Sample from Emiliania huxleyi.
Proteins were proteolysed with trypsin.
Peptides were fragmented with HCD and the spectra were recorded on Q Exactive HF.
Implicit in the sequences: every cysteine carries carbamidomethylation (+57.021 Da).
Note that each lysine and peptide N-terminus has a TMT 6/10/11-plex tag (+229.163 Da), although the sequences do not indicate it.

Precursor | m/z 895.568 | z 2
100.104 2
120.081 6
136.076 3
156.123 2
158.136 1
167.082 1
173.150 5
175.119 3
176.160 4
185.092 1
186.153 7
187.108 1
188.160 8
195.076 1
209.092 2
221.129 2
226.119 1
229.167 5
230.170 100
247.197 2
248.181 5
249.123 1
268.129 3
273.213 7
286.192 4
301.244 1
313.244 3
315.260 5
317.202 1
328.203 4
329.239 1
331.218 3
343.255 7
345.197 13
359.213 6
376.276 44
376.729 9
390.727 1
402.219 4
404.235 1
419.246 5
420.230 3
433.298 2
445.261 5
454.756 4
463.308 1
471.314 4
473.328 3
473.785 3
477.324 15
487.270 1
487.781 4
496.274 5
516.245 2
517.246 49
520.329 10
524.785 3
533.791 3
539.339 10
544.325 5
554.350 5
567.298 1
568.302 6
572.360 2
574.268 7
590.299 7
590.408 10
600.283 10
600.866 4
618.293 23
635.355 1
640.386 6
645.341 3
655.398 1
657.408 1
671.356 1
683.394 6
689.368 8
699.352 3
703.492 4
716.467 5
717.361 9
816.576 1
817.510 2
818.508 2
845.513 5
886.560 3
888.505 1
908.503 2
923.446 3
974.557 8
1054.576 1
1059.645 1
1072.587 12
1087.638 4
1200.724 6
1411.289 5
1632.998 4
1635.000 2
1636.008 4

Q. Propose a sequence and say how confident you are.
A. EKEELLLTK, probability 0.99

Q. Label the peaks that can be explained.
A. 230.170 whole tag; 331.218 a1; 359.213 b1; 376.276 y1; 477.324 y2; 487.781 b4^2+; 544.325 b5^2+; 590.408 y3; 600.866 b6^2+; 657.408 b7^2+; 703.492 y4; 716.467 b2; 816.576 y5; 845.513 b3; 886.560 precursor-H2O^2+; 974.557 b4; 1059.645 a5; 1087.638 b5; 1200.724 b6
Likely co-fragmented peptide: DGDTVPSTFTYK, 2+, precursor 894.98. Ions: 402.219 b2; 517.246 b3; 539.339 y2; 618.293 b4; 640.386 y3; 717.361 b5; 888.505 y5; 1072.587 y7